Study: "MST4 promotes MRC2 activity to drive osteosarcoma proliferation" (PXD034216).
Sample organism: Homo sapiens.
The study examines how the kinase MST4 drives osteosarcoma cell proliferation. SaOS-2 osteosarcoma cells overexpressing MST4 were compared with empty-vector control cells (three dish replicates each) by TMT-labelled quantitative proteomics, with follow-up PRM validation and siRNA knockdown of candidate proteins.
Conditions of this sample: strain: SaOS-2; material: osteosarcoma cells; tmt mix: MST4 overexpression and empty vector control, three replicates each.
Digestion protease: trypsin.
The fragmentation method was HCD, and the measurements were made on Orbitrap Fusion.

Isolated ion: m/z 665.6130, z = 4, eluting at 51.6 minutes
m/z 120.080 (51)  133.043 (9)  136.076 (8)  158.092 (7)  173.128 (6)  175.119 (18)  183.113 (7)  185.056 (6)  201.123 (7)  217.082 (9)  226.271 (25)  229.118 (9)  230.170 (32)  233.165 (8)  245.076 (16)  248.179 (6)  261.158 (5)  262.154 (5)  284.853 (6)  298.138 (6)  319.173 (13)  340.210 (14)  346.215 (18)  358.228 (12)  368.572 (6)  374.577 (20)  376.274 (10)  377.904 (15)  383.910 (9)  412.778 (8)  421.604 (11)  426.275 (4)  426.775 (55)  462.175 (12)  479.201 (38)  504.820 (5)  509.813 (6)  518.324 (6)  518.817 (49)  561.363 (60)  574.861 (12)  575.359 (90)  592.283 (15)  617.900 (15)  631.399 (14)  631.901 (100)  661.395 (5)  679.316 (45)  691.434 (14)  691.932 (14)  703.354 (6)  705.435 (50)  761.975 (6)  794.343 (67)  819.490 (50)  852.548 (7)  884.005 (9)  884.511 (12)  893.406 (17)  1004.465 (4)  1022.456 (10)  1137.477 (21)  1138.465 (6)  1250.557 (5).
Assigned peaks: y1 +R (175.119) | y2 +S (262.154) | y3 +G (319.173) | y4 +C(cam) (479.201) | y5 +L (592.283) | y6 +S (679.316) | y7 +D (794.343) | y8 +V (893.406) | y9 +E (1022.456) | y10 +D (1137.477) | y11 +I (1250.557) | b1 +(tmt)-Q (358.228) | b3 +HK(tmt) (852.548) | b3(2+) (426.775) | b3(3+) (284.853) | b5(2+) +PS (518.817) | b5(3+) (346.215) | b6(2+) +I (575.359) | b6(3+) (383.910) | b7(2+) +I (631.901) | b7(3+) (421.604) | b8(2+) +F (705.435) | b9(2+) +I (761.975) | b10(2+) +D (819.490) | b11(2+) +E (884.005) | y1-NH3 (158.092) | y4-NH3 (462.175) | b5-H2O(2+) (509.813) | int SI-CO (173.128) | int SI-H2O (183.113) | int SI (201.123) | int DE-CO (217.082) | int ID (229.118) | int IF-CO (233.165) | int DE (245.076) | int IF (261.158) | F immonium (120.080) | C(cam) immonium (133.043) | cleaved tag (230.170) | b11(2+) 13C (884.511)
Best match: (tmt)-QHK(tmt)PSIIFIDEVDSLC(cam)GSR [very high]
Modifications: a TMT 6/10/11-plex tag on the N-terminus, a TMT 6/10/11-plex tag on K3 and carbamidomethylation on C16
Formula: C111[13C]8H193N29[15N]2O35S
Monoisotopic mass: 2658.4205 Da
Error: +0.9 ppm
Intensity explained: 76%
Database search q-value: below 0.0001
Source protein: Vacuolar protein sorting-associated protein 4A (VPS4A, Q9UN37)
Neutral mass: 2658.423 Da